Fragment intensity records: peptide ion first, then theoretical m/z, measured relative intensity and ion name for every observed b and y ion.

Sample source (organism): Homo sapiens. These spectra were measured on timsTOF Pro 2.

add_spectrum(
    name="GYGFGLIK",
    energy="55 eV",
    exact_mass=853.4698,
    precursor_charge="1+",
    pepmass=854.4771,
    peakList={797.4556: (850, "y7"), 708.3715: (657, "b7"), 634.3923: (929, "y6"), 595.2875: (946, "b6"), 577.3708: (859, "y5"), 482.2034: (806, "b5"), 430.3024: (999, "y4"), 425.1819: (561, "b4"), 373.2809: (473, "y3"), 278.1135: (631, "b3"), 260.1969: (614, "y2")}
)

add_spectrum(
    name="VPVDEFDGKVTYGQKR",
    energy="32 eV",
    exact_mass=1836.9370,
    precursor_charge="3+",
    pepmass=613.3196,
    peakList={1542.7546: (261, "y13"), 1298.6852: (255, "y11"), 1151.6167: (528, "y10"), 1036.5898: (235, "y9"), 869.9416: (604, "y15^2+"), 832.4199: (528, "b15^2+"), 821.4152: (630, "y14^2+"), 802.3618: (299, "b7"), 771.8810: (999, "y13^2+"), 714.3675: (547, "y12^2+"), 687.3348: (636, "b6"), 649.8462: (445, "y11^2+"), 576.3120: (433, "y10^2+"), 518.7985: (395, "y9^2+"), 411.2238: (356, "b4"), 296.1969: (516, "b3")}
)

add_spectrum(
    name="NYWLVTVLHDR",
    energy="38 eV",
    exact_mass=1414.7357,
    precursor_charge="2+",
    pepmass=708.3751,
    peakList={1138.6367: (330, "y9"), 952.5574: (637, "y8"), 839.4734: (741, "y7"), 740.4050: (999, "y6"), 676.3453: (693, "b5"), 639.3573: (765, "y5"), 577.2769: (266, "b4"), 540.2889: (346, "y4"), 464.1928: (669, "b3"), 427.2048: (709, "y3"), 290.1459: (774, "y2"), 278.1135: (701, "b2")}
)

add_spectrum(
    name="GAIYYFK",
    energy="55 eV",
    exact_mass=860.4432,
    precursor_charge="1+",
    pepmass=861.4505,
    peakList={804.4291: (377, "y6"), 733.3920: (377, "y5"), 620.3079: (903, "y4"), 568.2766: (318, "b5"), 457.2445: (651, "y3"), 405.2133: (555, "b4"), 294.1812: (999, "y2"), 242.1499: (599, "b3")}
)

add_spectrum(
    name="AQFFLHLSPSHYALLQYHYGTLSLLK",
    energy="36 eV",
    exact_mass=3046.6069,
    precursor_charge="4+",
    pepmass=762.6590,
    peakList={1338.1740: (503, "b23^2+"), 1294.6578: (62, "b22^2+"), 1152.6229: (420, "y20^2+"), 1128.5836: (434, "b10"), 1096.0809: (503, "y19^2+"), 1052.5649: (523, "y18^2+"), 1031.5884: (544, "y9"), 1009.0201: (641, "b17^2+"), 960.5225: (737, "y16^2+"), 944.4988: (531, "b8"), 927.4885: (482, "b16^2+"), 894.5295: (620, "y8"), 891.9931: (593, "y15^2+"), 863.4592: (586, "b15^2+"), 857.4669: (269, "b7"), 810.4614: (565, "y14^2+"), 806.9172: (613, "b14^2+"), 774.9429: (717, "y13^2+"), 750.3751: (420, "b13^2+"), 744.3828: (634, "b6"), 731.4662: (482, "y7"), 718.4008: (744, "y12^2+"), 714.8566: (999, "b12^2+"), 674.4447: (172, "y6"), 633.3250: (868, "b11^2+"), 607.3239: (668, "b5"), 597.8295: (372, "y10^2+"), 573.3970: (344, "y5"), 516.2979: (538, "y9^2+"), 494.2398: (482, "b4"), 460.3130: (69, "y4"), 260.1969: (538, "y2")}
)

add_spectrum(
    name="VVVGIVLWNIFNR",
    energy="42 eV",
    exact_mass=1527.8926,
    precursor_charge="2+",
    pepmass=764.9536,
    peakList={1231.6946: (695, "y10"), 1061.5891: (999, "y8"), 962.5207: (727, "y7"), 849.4366: (586, "y6"), 680.4705: (250, "b7"), 663.3573: (858, "y5")}
)

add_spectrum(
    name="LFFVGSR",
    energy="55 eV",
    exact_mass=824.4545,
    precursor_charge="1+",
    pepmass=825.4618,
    peakList={565.3093: (221, "y5"), 507.2966: (448, "b4"), 418.2408: (623, "y4"), 408.2282: (448, "b3"), 319.1725: (500, "y3"), 261.1598: (999, "b2")}
)

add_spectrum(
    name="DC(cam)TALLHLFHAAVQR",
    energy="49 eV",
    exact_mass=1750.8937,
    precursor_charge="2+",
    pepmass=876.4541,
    peakList={1304.7585: (369, "y11"), 1208.5881: (213, "b10"), 1191.6746: (418, "y10"), 1078.5905: (827, "y9"), 1071.5292: (352, "b9"), 941.5316: (491, "y8"), 828.4475: (483, "y7"), 811.3767: (827, "b7"), 681.3791: (737, "y6"), 674.3178: (999, "b6"), 544.3202: (573, "y5")}
)

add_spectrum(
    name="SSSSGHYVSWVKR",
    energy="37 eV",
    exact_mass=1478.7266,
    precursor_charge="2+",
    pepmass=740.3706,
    peakList={1218.6378: (369, "y10"), 1177.5272: (522, "b11"), 1131.6058: (278, "y9"), 1078.4589: (290, "b10"), 1074.5844: (369, "y8"), 937.5254: (414, "y7"), 805.3475: (999, "b8"), 774.4621: (426, "y6"), 706.2791: (352, "b7"), 675.3937: (403, "y5"), 588.3616: (340, "y4"), 543.2158: (539, "b6")}
)

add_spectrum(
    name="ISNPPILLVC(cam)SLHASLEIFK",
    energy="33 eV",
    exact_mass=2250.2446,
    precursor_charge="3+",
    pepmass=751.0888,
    peakList={1304.6667: (46, "y11"), 1144.6361: (135, "y10"), 1069.5875: (449, "y19^2+"), 1057.6040: (232, "y9"), 1053.0768: (283, "b19^2+"), 1026.0715: (155, "y18^2+"), 969.0500: (999, "y17^2+"), 944.5200: (287, "y8"), 920.5237: (457, "y16^2+"), 848.5240: (228, "b8"), 815.4553: (507, "y14^2+"), 807.4611: (275, "y7"), 801.9373: (35, "b15^2+"), 758.9133: (256, "y13^2+"), 736.4240: (244, "y6"), 735.4399: (151, "b7"), 702.3712: (170, "y12^2+"), 622.3559: (35, "b6"), 472.7636: (647, "y8^2+")}
)

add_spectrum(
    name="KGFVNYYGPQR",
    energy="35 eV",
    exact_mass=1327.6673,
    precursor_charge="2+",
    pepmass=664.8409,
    peakList={1200.5796: (999, "y10"), 1143.5582: (351, "y9"), 996.4897: (489, "y8"), 929.4516: (191, "b8"), 897.4213: (701, "y7"), 872.4301: (377, "b7"), 783.3784: (643, "y6"), 709.3668: (319, "b6"), 620.3151: (414, "y5"), 546.3035: (298, "b5"), 457.2518: (361, "y4"), 432.2605: (452, "b4"), 400.2303: (330, "y3")}
)